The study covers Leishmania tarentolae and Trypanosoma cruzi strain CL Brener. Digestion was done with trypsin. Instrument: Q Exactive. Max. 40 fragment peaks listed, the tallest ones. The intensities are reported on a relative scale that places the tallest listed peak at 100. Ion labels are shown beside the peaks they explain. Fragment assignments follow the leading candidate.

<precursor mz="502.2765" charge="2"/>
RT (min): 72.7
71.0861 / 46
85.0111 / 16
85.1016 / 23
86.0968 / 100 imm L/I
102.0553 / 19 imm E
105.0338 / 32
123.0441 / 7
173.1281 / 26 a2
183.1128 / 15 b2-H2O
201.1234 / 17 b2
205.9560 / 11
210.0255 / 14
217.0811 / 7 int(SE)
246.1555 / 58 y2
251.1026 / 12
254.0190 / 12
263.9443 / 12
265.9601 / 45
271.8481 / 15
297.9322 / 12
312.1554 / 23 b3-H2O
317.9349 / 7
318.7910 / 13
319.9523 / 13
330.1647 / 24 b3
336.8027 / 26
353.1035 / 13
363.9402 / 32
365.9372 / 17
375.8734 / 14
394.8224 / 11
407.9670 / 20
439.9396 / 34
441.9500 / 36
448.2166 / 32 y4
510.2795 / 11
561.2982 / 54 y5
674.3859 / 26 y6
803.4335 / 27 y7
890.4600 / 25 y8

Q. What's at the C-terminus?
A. Arginine (R).

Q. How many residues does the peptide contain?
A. The peptide is 9 residues long.

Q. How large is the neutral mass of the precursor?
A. Subtract 1.00728 from the m/z and multiply the result by 2: 1002.538 Da.

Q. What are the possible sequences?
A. LSELLSDAR 99%

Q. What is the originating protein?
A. Uncharacterized protein (Tc00.1047053511445.130, Q4DIY1, Trypanosoma cruzi), residues 767 to 775 (shared; other genes: 1).

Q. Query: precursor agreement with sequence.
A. The m/z should be 502.2746 in theory, so the error is +3.9 ppm.

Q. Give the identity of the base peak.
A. The peak at m/z 86.0968 is imm L/I: the immonium ion of leucine or isoleucine.